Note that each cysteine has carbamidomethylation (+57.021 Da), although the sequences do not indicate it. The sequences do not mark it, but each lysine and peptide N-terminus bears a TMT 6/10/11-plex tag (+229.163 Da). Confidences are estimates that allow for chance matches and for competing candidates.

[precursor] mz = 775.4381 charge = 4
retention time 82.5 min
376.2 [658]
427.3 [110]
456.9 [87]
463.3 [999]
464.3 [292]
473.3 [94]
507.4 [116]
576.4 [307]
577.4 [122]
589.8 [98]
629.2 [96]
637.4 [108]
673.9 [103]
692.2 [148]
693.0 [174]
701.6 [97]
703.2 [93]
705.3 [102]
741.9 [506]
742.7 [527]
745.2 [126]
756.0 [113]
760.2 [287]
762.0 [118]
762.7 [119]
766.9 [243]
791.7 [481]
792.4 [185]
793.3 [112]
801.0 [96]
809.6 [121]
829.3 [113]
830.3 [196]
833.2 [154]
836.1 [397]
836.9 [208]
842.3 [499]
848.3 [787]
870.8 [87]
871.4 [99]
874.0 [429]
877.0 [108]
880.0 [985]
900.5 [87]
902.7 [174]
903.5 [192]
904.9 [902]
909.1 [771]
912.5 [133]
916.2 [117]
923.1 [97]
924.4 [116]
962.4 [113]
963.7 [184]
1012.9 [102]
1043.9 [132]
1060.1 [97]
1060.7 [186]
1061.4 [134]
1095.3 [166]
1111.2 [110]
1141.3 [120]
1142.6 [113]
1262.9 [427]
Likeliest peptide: QALQELTQNQVVLLDTLEQEISK
Confidence: fairly confident
Mods: only the fixed ones; Molecular formula: C130[13C]8H234N32[15N]2O45; Calculated monoisotopic mass: 3097.7276 Da; Precursor mass error: -1.4 ppm; Share of listed intensity explained: 37%; Source protein: Biogenesis of lysosome-related organelles complex 1 subunit 6 (BLOC1S6, Q9UL45); Observed mass: 3097.723 Da; Residues the ladder does not order: Q1-L6, Q8-V11, D15-T16, L17-Q19
Annotated peaks: 463.3 = y2; 904.9 = b14^2; 848.3 = b13^2; 376.2 = y1; 741.9 = b11^2; 791.7 = b12^2; 576.4 = y3; 464.3 = y2 isotope; 912.5 = b6; 1043.9 = y16^2; 577.4 = y3 isotope; 962.4 = y6 or b15^2; 705.3 = y4; 1012.9 = b16^2

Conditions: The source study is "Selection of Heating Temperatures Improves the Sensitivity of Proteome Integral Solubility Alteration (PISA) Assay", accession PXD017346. Source species: Homo sapiens. Digestion was done with trypsin. Which instrument and fragmentation? Orbitrap Fusion and CID. The fragment scans are low resolution (about ±0.5 m/z).